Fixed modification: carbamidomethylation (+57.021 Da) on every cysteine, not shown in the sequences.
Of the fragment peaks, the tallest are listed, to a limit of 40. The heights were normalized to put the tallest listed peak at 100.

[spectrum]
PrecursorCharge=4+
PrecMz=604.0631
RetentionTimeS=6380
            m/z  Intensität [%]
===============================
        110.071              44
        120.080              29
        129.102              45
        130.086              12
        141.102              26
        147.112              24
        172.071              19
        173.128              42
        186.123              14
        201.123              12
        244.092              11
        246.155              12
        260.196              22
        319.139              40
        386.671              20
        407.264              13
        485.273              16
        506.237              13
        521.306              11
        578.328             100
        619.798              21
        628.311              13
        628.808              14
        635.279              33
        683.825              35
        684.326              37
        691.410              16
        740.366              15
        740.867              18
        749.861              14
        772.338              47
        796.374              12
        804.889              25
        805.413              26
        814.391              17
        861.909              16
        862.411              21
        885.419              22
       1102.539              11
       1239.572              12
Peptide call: KINESTQNWHQLENIGNFIK (99%)
PTMs: none
Elemental formula: C107H165N31O33
Precursor mass error: +1.9 ppm
Intensity explained: 64%
Cleavages seen: 11 of 19
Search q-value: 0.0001
Protein's organism: Homo sapiens
Measured neutral mass: 2412.223 Da
Labelled peaks:
ion	m/z
y5	578.328
y1-H2O	129.102
imm. H	110.071
int GNF	319.139
b11²⁺+i	684.326
b11²⁺	683.825
imm. F	120.080
b13²⁺	804.889
y1	147.112
y2	260.196
b14²⁺+i	862.411
b10²⁺	619.798
int GN	172.071
b12²⁺+i	740.867
y6	691.410
b14²⁺	861.909
b4	485.273
b12²⁺	740.366
y3	407.264
b13-NH3²⁺	796.374
y1-NH3	130.086
int NE	244.092
y4	521.306

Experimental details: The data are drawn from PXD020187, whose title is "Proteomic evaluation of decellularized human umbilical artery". The specimen is from Homo sapiens. Conditions of this sample: material: umbilical artery; treatment: native (not decellularized). The digesting enzyme was trypsin. MS/MS on LTQ, fragmentation by HCD.